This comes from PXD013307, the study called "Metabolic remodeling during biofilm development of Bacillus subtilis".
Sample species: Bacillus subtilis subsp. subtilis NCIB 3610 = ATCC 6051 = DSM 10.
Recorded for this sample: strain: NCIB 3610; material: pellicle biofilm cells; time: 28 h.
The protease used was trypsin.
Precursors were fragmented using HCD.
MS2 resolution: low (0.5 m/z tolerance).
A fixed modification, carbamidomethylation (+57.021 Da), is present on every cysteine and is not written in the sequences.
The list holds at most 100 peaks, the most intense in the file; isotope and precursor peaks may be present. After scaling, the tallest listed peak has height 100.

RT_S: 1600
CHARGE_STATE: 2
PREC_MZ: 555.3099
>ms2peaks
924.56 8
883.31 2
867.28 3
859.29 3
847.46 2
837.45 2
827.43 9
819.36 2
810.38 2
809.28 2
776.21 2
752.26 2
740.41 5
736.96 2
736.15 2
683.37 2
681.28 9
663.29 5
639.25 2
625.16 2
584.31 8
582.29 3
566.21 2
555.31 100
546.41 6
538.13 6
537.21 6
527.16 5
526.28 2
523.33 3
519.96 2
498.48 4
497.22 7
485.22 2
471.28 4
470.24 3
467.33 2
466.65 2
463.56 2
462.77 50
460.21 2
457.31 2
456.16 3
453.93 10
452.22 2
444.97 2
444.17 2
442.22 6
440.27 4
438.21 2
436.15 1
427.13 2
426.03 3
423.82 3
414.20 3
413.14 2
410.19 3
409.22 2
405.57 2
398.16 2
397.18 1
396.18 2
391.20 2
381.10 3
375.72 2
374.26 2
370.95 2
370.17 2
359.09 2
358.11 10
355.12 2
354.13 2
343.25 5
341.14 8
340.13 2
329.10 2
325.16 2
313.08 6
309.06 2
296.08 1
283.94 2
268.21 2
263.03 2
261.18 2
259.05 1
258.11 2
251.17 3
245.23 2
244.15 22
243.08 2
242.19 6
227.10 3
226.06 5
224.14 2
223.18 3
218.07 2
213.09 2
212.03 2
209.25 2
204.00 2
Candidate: LLM[+15.9949]AGHLPGGK (98%)
PTMs: oxidation on M3
Monoisotopic mass: 1108.6063 Da
Backbone bonds with an ion: 6 of 10
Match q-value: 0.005
From protein: Uncharacterized protein YojF (yojF, O31858)
Protein positions: 92-102
Precursor neutral mass: 1108.605 Da
Identified fragments: 261.18 is y3, 358.11 is y4, 471.28 is y5, 442.22 is y9 2+, 374.26 is b3, 639.25 is b6, 453.93 is b9 2+, 244.15 is y3-NH3, 341.14 is y4-NH3, 209.25 is b2-H2O, 546.41 is prec-H2O 2+, 359.09 is y4 iso1